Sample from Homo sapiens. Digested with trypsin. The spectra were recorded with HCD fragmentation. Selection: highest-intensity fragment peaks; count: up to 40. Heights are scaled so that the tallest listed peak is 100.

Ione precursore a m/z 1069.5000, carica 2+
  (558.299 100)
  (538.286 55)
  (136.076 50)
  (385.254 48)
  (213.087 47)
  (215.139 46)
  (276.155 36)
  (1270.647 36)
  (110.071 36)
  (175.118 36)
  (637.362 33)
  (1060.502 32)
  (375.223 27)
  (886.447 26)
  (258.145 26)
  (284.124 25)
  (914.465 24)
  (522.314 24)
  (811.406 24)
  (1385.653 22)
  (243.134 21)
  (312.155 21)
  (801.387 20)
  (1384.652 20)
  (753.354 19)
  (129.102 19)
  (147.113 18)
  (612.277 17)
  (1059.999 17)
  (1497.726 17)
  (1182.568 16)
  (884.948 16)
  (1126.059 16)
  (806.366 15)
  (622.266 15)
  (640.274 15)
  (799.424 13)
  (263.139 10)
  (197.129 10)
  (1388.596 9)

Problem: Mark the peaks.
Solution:
imm. H 110.071
y1-H2O 129.102
imm. Y 136.076
y1 147.113
a2 215.139
b2 243.134
y2-H2O 258.145
y2 276.155
y3 375.223
y4 538.286
y5 637.362
precursor-H2O^2+ 1060.502
y11 1384.652
y11 iso1 1385.653
y12 1497.726

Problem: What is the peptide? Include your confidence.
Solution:
#1 ELC(cam)THLMEENMIVYVEK (confidence 99%)

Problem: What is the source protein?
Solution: NAD kinase (NADK, O95544), residues 124 to 140.

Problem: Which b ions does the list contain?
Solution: b2.

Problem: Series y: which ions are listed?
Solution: y1, y2, y3, y4, y5, y11 and y12.

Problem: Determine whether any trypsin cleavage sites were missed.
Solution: None were missed.